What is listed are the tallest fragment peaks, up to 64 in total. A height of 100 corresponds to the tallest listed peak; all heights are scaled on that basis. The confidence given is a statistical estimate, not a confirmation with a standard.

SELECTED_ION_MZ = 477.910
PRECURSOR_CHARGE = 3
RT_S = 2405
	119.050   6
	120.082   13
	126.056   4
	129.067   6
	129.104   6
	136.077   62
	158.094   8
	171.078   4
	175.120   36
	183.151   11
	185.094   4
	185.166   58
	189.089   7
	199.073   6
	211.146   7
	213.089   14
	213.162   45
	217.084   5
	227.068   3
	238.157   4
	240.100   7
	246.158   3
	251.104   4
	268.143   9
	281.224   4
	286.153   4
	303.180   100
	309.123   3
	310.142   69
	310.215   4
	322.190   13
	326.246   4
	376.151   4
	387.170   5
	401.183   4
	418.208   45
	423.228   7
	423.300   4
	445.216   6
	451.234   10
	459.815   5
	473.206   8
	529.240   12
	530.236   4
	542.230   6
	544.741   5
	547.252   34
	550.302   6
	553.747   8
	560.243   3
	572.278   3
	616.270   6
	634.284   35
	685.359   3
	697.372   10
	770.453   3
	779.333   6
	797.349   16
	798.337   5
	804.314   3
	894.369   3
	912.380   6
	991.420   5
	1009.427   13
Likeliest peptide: VLLPPDYSEDGAR
Conf.: 99%
Mods: none | Elemental formula: C63H98N16O22 | Calculated monoisotopic mass: 1430.7042 Da | Matched intensity: 82% | Backbone bonds with an ion: 11 of 12 | From protein: Serine protease 33 (PRSS33, Q8NF86) | Protein positions: 112-124 | Protein's organism: Homo sapiens | Order not shown by the fragments: V1-L2
Ion assignments:
y1	175.120
y2	246.158
y3	303.180
y4	418.208
y5	547.252
y6	634.284
y7	797.349
y8	912.380
y9	1009.427
y10²⁺	553.747
b2	213.162
b3	326.246
b4	423.300
y1-NH3	158.094
y3-NH3	286.153
y4-NH3	401.183
y5-H2O	529.240
y6-H2O	616.270
y7-H2O	779.333
y8-H2O	894.369
y9-H2O	991.420
y10-H2O²⁺	544.741
a2	185.166
GA internal	129.067
LP-CO internal	183.151
PD-CO internal	185.094
SE-CO internal	189.089
SE-H2O internal	199.073
LP internal	211.146
PD internal	213.089
SE internal	217.084
YS internal	251.104
PPD internal	310.142
PDY internal	376.151
LPPD internal	423.228
PPDY internal	473.206
PPDYS internal	560.243
Imm-Y	136.077

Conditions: Sample origin: Homo sapiens. The digest was prepared with trypsin. Fragmentation was done with HCD.